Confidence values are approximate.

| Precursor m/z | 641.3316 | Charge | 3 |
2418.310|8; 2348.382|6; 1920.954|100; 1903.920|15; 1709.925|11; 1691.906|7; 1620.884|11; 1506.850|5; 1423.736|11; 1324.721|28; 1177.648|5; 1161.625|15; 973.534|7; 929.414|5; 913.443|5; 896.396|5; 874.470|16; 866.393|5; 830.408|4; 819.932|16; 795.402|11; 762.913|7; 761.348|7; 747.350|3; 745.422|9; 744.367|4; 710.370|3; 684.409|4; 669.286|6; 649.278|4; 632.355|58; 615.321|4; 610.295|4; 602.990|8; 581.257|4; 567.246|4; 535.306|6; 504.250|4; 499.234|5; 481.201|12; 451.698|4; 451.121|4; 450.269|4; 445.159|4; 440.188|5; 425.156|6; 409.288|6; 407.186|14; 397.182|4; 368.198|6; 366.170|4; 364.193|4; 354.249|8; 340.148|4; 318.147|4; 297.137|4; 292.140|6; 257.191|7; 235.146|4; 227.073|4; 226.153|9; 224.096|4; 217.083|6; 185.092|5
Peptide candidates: {"DPANTVYSTVEIPKKME": 0.99}
Elemental formula: C84H136N20O29S
Calculated mass: 1920.9503 Da
Bond coverage: 13 of 16
Source protein: SLAM family member 7 (SLAMF7, Q9NQ25)
Position in protein: 298-314
Species: Homo sapiens
Identified fragments: {"y5": 632.355, "y11": 1324.721, "y7": 874.470, "y14++": 819.932, "y10": 1161.625, "y3": 407.186, "b5-H2O": 481.201, "y15": 1709.925, "y12": 1423.736, "y14-H2O": 1620.884, "internal PK": 226.153, "y6": 745.422, "y16+++": 602.990, "internal PKK": 354.249, "y8": 973.534, "y15-H2O": 1691.906, "b7": 761.348, "y13++": 762.913, "y4": 535.306, "a2": 185.092, "b5": 499.234, "y13-H2O": 1506.850, "y5-NH3": 615.321, "b6-NH3": 581.257, "internal TVY": 364.193}

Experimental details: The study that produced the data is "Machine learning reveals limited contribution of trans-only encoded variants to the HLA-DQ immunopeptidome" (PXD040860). Species sampled: Homo sapiens. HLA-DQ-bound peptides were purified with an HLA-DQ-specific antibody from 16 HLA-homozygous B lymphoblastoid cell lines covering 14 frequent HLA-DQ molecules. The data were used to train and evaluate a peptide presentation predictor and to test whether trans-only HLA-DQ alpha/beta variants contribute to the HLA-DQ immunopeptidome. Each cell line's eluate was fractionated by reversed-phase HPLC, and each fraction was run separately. Sample details: run type: fraction series; strain: IHW09093; material: HLA-homozygous B lymphoblastoid cells; medium: RPMI with 15% fetal bovine serum and sodium pyruvate; extract: HLA-DQ-bound peptides (SPVL3 antibody affinity eluate); fraction: RP-HPLC fraction 20. No enzymatic digestion preceded the measurement of these peptides. MS/MS acquired on TripleTOF 5600.